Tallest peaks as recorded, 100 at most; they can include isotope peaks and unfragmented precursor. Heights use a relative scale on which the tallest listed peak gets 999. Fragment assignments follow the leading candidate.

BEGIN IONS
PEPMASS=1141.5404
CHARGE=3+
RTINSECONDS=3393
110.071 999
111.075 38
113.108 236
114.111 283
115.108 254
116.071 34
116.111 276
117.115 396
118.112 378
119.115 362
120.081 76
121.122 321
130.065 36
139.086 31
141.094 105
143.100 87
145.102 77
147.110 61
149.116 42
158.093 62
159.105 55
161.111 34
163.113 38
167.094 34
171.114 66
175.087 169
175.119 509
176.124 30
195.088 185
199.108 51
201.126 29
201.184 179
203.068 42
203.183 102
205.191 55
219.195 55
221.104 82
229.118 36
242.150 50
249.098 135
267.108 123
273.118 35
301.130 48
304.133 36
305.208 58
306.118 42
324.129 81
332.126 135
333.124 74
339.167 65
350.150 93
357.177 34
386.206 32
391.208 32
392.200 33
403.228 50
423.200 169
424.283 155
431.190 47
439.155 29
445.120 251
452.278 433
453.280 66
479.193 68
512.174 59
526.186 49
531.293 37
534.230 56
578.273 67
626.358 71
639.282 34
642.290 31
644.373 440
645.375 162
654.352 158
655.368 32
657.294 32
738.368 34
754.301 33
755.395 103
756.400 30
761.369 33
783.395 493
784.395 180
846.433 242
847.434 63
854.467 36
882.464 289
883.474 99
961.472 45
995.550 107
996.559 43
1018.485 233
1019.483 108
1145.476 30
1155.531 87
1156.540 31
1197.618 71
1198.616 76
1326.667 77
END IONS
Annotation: imm(H) 110.071 | y(1)+ 175.119 | b(3)+ 783.395 | y(5)+ 644.373 | b(1)+ 452.278 | tag reporter 117.115 | tag reporter 118.112 | tag reporter 119.115 | tag reporter 121.122 | b(4)+ 882.464 | tag reporter 114.111 | tag reporter 116.111 | tag reporter 115.108 | y(7)+ 846.433 | tag reporter 113.108 | y(9)+ 1018.485 | int. HG 195.088 | b(3)+ 13C 784.395 | int. HGID 423.200 | y(5)+ 13C 645.375 | b(2)+ 654.352 | a(1)+ 424.283 | int. EH-H2O 249.098 | int. W(ox)E 332.126 | int. EH 267.108 | y(9)+ 13C 1019.483 | b(5)+ 995.550 | a(3)+ 755.395 | b(4)+ 13C 883.474 | y(10)+ 1155.531 | int. EHG 324.129 | b(8)+ 1326.667 | b(7)+ 13C 1198.616 | a(2)+ 626.358 | b(7)+ 1197.618 | y(10)++ 578.273 | int. GI 171.114 | b(1)+ 13C 453.280 | y(7)+ 13C 847.434 | y(1)-NH3+ 158.093 | intact tag 305.208 | int. PT 199.108 | y(3)+ 403.228 | int. LQ 242.150 | int. YH 301.130 | int. W(ox)EV 431.190 | y(8)+ 961.472 | b(5)+ 13C 996.559 | int. EHG-H2O 306.118 | int. SD 203.068 | imm(H) 13C 111.075 | y(4)+ 531.293 | int. W(ox)E-CO 304.133 | a(4)+ 854.467 | int. EV 229.118 | y(2)-NH3+ 273.118 | int. HG-CO 167.094 | int. DLQ 357.177 | y(3)-NH3+ 386.206 | int. PTGTYH 657.294 | y(10)+ 13C 1156.540 | y(1)+ 13C 176.124 | a(3)+ 13C 756.400 | int. IS 201.126 | int. DEHG 439.155
Peptide call: (itraq8)-FW(ox)EVISDEHGIDPTGTYHGDSDLQLDR
Match confidence: 90%
Formula: C143[13C]7H220N39[15N]O52 | Monoisotopic mass: 3421.6005 Da | Mass error: -0.3 ppm | Residues whose order the peaks leave open: S6-D7, H9-Y17, S21-D22, L25-D26

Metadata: Taxon: Rattus rattus. Sample conditions: material: INS-1E insulinoma cells; strain: INS-1E. The proteins were cleaved with trypsin. Measured on LTQ Orbitrap Velos (HCD).